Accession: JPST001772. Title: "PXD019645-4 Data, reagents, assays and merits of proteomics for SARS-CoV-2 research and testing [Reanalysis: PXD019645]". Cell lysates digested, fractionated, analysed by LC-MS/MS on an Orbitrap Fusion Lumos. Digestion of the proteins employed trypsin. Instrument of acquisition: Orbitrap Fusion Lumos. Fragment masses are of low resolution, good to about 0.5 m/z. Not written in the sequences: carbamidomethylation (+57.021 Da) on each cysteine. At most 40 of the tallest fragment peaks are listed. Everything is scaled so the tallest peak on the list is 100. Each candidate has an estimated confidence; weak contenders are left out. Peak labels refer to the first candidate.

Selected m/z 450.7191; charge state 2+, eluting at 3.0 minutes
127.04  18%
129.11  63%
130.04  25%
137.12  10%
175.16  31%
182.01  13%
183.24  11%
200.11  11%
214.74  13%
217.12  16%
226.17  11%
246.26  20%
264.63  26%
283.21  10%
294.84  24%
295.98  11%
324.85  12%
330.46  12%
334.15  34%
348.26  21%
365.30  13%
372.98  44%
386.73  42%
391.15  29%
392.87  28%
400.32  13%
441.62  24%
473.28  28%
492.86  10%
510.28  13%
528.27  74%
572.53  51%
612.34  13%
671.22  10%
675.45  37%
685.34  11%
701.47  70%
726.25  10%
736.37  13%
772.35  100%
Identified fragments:
mz,ion
129.11,b2
175.16,y1
226.17,b3
264.63,y4^2+
386.73,y6^2+
391.15,y3
441.62,parent-H2O^2+
510.28,b5
528.27,y4
675.45,y5
726.25,b7
772.35,y6
Suggested sequence: AGPFHSER
Confidence: 99%
Precursor error: -1.5 ppm
Bond coverage: 5 of 7
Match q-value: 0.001
Measured neutral mass: 899.424 Da
Stretches of unproven order: A1-G2, S6-E7